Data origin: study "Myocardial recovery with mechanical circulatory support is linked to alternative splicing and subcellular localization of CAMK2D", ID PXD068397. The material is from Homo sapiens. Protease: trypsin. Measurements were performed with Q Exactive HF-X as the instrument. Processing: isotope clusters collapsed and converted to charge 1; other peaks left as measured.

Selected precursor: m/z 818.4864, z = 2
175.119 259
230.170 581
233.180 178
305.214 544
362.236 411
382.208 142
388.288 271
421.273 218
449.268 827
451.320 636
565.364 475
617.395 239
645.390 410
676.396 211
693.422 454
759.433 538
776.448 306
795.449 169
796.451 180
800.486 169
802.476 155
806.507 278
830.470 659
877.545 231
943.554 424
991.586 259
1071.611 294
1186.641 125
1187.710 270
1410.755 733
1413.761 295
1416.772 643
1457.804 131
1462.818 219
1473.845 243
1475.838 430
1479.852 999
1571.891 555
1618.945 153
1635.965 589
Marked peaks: 305.21 = tag ion; 362.24 = b1; 382.21 = int PVNA; 421.27 = a2; 449.27 = b2; 451.32 = y1; 565.36 = y2; 617.40 = a4; 645.39 = b4; 676.40 = y3-NH3; 693.42 = y3; 759.43 = b5; 802.48 = a6; 806.51 = y4; 830.47 = b6; 877.55 = y5; 943.55 = b7; 991.59 = y6; 1071.61 = b8; 1187.71 = y8; 1635.97 = p
Top candidate: [TMTpro]-GSPVNALQNK[TMTpro] [0.99]
Modifications: a TMTpro tag on the N-terminus and a TMTpro tag on K10; Theoretical neutral mass: 1634.9601 Da; Matched intensity: 55%; Organism: Homo sapiens; Precursor neutral mass: 1634.958 Da